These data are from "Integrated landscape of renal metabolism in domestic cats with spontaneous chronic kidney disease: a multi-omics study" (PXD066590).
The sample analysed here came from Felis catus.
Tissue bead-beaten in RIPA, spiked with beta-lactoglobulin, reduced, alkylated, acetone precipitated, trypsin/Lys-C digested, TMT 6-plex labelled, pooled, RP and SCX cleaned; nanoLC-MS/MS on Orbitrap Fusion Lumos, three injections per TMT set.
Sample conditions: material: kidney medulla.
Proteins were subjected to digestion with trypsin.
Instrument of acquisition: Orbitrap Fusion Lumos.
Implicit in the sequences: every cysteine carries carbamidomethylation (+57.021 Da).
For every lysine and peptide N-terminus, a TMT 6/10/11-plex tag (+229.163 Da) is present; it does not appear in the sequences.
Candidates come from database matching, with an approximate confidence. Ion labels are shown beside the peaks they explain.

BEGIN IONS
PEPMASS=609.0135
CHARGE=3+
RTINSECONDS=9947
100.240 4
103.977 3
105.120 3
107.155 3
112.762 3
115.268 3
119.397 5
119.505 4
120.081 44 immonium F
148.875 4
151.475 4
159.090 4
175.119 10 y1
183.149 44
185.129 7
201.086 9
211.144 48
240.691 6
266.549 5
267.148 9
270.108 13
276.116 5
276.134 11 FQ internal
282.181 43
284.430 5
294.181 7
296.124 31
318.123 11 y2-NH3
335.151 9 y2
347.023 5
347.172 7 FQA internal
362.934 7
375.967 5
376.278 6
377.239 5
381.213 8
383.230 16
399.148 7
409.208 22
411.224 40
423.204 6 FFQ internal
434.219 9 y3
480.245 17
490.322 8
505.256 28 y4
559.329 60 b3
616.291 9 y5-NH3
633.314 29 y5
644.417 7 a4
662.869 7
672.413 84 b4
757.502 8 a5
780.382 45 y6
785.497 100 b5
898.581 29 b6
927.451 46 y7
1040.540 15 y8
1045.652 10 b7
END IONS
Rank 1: ITDIIIFFQAVCR, probability 0.99
Modifications: only the fixed ones
Formula: C82[13C]4H138N19[15N]O21S
Mass error: +0.9 ppm
Explained intensity: 57%
Bonds covered: 10 of 12
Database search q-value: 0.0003
Protein match: Myosin heavy chain 10 (MYH10, A0ABI7Z1Y0)
Location: 807-819
Observed mass: 1824.019 Da
Order taken from the database: I1-D3